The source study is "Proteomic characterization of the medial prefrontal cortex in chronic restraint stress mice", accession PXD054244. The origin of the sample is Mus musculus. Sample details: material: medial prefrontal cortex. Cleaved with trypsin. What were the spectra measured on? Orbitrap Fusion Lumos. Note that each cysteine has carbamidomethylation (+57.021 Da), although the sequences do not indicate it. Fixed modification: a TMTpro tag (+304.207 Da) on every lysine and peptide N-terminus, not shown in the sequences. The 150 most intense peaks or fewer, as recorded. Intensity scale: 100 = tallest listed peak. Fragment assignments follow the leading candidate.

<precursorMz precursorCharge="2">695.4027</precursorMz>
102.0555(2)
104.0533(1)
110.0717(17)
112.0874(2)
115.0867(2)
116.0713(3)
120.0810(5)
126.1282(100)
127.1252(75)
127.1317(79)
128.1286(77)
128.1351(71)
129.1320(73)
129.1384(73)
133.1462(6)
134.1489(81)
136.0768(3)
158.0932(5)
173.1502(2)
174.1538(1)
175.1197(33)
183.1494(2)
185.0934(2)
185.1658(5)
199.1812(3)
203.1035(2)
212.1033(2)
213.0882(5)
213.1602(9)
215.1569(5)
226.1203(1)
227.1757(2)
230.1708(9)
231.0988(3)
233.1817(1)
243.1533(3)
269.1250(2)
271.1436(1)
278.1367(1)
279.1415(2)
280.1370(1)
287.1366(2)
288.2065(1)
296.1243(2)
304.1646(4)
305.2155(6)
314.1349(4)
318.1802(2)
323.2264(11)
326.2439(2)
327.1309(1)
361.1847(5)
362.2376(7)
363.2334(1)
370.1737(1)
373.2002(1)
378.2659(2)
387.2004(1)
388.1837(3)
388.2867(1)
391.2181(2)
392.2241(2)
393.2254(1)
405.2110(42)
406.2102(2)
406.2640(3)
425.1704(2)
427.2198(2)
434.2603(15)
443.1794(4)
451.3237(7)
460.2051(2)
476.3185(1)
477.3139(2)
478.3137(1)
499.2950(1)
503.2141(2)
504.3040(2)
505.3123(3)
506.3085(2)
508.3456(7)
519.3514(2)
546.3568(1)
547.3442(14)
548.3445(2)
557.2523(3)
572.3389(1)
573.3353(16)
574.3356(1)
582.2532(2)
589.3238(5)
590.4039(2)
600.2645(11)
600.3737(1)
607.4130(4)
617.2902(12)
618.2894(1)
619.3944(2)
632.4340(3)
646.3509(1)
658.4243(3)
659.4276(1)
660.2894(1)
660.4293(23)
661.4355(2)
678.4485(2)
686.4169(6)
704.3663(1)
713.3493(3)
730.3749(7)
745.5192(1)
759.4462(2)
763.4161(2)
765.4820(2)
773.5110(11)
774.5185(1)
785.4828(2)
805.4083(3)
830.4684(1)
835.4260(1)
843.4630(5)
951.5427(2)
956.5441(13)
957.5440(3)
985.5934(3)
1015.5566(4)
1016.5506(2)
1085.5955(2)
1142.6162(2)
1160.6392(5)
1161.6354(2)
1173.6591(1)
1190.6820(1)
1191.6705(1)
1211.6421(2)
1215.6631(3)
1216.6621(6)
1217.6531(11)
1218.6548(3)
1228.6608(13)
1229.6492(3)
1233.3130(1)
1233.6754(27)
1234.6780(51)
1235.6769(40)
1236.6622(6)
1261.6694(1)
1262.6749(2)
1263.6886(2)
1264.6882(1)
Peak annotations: 102.0555: imm E, 112.0874: imm R-NH3, 126.1282: reporter, 127.1252: reporter, 127.1317: reporter, 128.1286: reporter, 128.1351: reporter, 129.1320: reporter, 129.1384: reporter, 133.1462: reporter, 134.1489: reporter, 158.0932: y1-NH3, 175.1197: y1, 287.1366: y2-NH3, 296.1243: int. PDT-H2O, 304.1646: y2, 305.2155: whole tag, 314.1349: int. PDT, 387.2004: y3-H2O, 388.1837: y3-NH3, 405.2110: y3, 406.2102: y3 iso1, 406.2640: a1, 427.2198: int. LPDT, 434.2603: b1, 443.1794: int. PDTE, 503.2141: y4-NH3, 519.3514: a2, 547.3442: b2, 548.3445: b2 iso1, 600.2645: y5-NH3, 617.2902: y5, 618.2894: y5 iso1, 632.4340: a3, 660.4293: b3, 661.4355: b3 iso1, 713.3493: y6-NH3, 730.3749: y6, 745.5192: a4, 773.5110: b4, 774.5185: b4 iso1, 843.4630: y7, 956.5441: y8, 957.5440: y8 iso1, 985.5934: b6
Match: ELLLPDTER [confident]
PTMs: only the fixed ones; Chemical formula: C55[13C]7H105N13[15N]2O20; Mass error: +5.2 ppm; Matched intensity: 67%; Protein: Importin-4 (Ipo4, Q8VI75); Taxon: Mus musculus; Residues whose order the peaks leave open: P5-D6